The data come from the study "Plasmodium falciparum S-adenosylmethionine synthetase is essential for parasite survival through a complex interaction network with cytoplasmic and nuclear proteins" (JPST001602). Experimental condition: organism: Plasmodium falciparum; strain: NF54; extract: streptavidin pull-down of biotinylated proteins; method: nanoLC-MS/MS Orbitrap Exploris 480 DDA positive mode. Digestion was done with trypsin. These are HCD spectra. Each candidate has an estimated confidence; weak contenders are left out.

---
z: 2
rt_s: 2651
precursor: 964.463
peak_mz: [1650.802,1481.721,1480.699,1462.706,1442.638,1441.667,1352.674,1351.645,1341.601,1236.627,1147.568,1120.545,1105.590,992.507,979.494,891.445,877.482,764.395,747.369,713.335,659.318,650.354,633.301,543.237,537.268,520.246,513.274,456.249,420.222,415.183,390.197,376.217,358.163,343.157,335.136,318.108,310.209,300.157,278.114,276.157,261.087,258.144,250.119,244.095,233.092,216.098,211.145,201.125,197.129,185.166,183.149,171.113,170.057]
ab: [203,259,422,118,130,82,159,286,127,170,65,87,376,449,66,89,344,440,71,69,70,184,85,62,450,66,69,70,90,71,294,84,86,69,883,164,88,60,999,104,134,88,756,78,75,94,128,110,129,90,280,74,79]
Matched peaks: 276.157 y2, 390.197 y3, 537.268 y4, 650.354 y5, 764.395 y6, 877.482 y7, 992.507 y8, 1105.590 y9, 1236.627 y10, 1351.645 y11, 1480.699 y12, 1650.802 y14, 278.114 b2, 335.136 b3, 258.144 y2-H2O, 520.246 y4-NH3, 747.369 y6-NH3, 1462.706 y12-H2O, 261.087 b2-NH3, 318.108 b3-NH3, 250.119 a2, 171.113 GI internal, 216.098 NE-CO internal, 244.095 NE internal, 300.157 GIE internal, 358.163 IED internal, 415.183 GIED internal, 456.249 LDIN internal
Leading candidate: NYGIEDMLDINIFNEK
Probability correct: 99%
Modified residues: none | Molecular formula: C85H130N20O29S | Calculated mass: 1926.9033 Da | Matched intensity: 74% | Order not shown by the fragments: N1-Y2, E15-K16